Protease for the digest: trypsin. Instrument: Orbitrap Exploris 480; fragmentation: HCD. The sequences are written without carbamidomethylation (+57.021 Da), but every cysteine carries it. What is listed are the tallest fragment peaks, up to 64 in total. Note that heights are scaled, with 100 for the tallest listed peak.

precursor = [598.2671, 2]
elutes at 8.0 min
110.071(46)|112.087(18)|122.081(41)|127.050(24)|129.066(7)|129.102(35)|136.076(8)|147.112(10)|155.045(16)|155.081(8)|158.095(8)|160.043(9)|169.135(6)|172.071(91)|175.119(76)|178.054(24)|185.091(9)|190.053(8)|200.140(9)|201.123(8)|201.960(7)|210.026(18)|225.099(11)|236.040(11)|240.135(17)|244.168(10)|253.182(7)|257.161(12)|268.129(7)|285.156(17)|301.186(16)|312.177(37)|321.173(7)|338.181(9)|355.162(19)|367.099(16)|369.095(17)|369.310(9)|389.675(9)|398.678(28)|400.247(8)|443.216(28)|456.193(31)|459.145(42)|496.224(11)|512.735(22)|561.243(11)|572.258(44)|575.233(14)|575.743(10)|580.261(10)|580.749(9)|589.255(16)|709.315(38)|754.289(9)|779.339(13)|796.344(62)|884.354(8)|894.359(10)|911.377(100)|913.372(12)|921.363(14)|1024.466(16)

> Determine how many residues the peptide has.
10 residues in total.

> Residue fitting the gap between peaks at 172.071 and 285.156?
A residue mass of 113.084, that of leucine or isoleucine (L/I), matches the observed gap of 113.085.

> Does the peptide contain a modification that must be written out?
Negative.

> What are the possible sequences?
GNIDSHEMHR
Chance of being right: 0.99
Other contenders: -

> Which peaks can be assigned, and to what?
175.119  y(1)
312.177  y(2)
443.216  y(3)
572.258  y(4)
709.315  y(5)
355.162  y(5)(2+)
796.344  y(6)
398.678  y(6)(2+)
911.377  y(7)
456.193  y(7)(2+)
1024.466  y(8)
512.735  y(8)(2+)
172.071  b(2)
285.156  b(3)
884.354  b(8)
158.095  y(1)-NH3
389.675  y(6)-H2O(2+)
894.359  y(7)-NH3
561.243  y(9)-NH3(2+)
155.045  b(2)-NH3
268.129  b(3)-NH3
257.161  a(3)
589.255  precursor-H2O(2+)
225.099  internal SH
110.071  imm(H)
112.087  imm(R-NH3)

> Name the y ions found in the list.
y1, y2, y3, y4, y5, y6, y7 and y8.